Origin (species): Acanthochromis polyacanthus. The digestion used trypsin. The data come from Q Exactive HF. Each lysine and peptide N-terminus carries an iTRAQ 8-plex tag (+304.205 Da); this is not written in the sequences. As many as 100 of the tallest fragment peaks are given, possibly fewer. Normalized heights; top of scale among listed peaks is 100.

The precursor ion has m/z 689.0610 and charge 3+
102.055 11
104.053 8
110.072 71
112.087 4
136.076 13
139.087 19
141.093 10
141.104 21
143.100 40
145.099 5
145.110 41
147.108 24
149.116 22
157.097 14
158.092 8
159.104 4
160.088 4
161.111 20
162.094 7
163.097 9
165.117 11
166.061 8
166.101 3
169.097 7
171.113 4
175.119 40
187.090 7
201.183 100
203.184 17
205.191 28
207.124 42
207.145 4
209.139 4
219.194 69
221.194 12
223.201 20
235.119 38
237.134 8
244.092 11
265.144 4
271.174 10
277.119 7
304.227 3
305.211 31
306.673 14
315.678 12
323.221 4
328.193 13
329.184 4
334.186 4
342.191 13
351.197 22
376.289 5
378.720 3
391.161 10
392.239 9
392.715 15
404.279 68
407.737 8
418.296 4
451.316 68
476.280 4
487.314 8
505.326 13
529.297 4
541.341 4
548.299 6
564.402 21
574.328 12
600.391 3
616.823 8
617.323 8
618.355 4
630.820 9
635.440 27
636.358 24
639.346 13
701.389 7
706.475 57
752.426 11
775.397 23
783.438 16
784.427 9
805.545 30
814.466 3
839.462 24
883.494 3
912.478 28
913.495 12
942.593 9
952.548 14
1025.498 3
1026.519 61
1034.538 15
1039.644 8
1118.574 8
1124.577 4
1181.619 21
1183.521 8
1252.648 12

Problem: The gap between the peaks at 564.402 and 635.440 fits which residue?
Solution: Delta = 71.038; match: alanine (A) (residue mass 71.037).

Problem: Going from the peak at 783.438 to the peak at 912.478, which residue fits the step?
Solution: Observed difference: 129.040. Matching residue: glutamate (E). Residue mass: 129.043.

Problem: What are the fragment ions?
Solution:
| m/z | ion |
|---|---|
| 451.32 | y1 |
| 564.40 | y2 |
| 635.44 | y3 |
| 706.48 | y4 |
| 805.55 | y5 |
| 942.59 | y6 |
| 1039.64 | y7 |
| 404.28 | b1 |
| 505.33 | b2 |
| 636.36 | b3 |
| 783.44 | b4 |
| 912.48 | b5 |
| 1026.52 | b6 |
| 630.82 | b8^2 |
| 487.31 | b2-H2O |
| 618.36 | b3-H2O |
| 376.29 | a1 |
| 334.19 | internal PHV |
| 391.16 | internal FEN |
| 102.06 | Imm-E |
| 104.05 | Imm-M |
| 110.07 | Imm-H |
| 305.21 | cleaved tag |

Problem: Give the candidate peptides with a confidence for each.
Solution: {"VTMFENPHVAAIK": "99%"}

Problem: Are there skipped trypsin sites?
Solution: Missed sites: 0.

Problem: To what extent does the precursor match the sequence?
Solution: The calculated m/z is 689.0623, so the error is -1.9 ppm.

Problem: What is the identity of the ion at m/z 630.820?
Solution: It is b8^2 at m/z 630.820: the first 8 residues (VTMFENPH), charge 2+.

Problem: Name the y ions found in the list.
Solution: y1, y2, y3, y4, y5, y6 and y7.